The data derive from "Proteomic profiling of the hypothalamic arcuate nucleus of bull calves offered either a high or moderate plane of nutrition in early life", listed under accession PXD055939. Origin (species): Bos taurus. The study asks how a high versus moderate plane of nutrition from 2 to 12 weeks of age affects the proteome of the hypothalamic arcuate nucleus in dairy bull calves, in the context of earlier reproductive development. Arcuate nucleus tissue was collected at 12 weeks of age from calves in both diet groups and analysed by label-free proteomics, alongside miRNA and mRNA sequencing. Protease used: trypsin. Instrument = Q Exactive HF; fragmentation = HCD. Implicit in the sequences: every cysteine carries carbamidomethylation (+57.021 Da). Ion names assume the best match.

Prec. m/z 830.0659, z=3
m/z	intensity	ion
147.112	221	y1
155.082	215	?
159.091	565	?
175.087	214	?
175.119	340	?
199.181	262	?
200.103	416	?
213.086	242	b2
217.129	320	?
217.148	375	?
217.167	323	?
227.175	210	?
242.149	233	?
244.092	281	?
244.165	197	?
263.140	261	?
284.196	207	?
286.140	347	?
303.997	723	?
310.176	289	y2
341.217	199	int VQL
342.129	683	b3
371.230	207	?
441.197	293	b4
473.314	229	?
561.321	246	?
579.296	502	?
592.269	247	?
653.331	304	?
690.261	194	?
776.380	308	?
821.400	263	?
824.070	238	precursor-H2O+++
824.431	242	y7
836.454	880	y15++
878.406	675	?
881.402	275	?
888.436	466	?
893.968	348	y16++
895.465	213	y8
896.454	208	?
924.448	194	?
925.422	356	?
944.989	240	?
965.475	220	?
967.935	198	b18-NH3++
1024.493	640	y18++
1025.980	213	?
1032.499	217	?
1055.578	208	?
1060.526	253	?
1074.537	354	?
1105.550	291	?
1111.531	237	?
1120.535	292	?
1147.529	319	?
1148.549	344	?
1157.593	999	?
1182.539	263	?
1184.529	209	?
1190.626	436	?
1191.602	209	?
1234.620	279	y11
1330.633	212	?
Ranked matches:
#1 DPEVCTDPVQLTTHAMGVNIYK (confidence 0.90)
PTMs: only the fixed ones
Formula: C107H170N28O36S2
Calculated mass: 2487.1774 Da
Bonds covered: 10 of 21
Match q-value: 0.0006
Source protein: Large ribosomal subunit protein mL54 (MRPL54, F1N148)
Position in protein: 58-79
Protein's organism: Bos taurus